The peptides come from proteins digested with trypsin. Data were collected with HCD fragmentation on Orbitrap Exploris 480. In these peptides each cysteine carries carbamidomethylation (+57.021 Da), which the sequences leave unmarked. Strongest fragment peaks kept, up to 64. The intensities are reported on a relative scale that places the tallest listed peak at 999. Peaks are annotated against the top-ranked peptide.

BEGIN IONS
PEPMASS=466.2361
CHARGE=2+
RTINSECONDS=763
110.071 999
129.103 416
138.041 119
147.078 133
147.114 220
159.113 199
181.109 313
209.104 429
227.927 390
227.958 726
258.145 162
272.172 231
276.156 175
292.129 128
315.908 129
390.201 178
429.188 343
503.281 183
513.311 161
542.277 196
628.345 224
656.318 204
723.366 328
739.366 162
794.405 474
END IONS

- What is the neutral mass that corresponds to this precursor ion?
  Taking the proton mass 1.00728 off the m/z and then multiplying by 2 gives 930.458 Da.

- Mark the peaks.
  imm(H)	110.071
y1-H2O	129.103
y1	147.114
a2	181.109
b2	209.104
y2-H2O	258.145
y2	276.156
internal AGY	292.129
y3	390.201
b4	429.188
y4	503.281
b5	542.277
b6	656.318
y6	723.366
y7	794.405

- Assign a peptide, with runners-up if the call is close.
  HAGYLNEK
Match probability: 0.99

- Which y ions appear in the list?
  y1, y2, y3, y4, y6 and y7.

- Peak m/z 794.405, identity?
  At m/z 794.405: y7, corresponding to the last 7 residues (AGYLNEK), charge 1+.

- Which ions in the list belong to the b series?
  b2, b4, b5 and b6.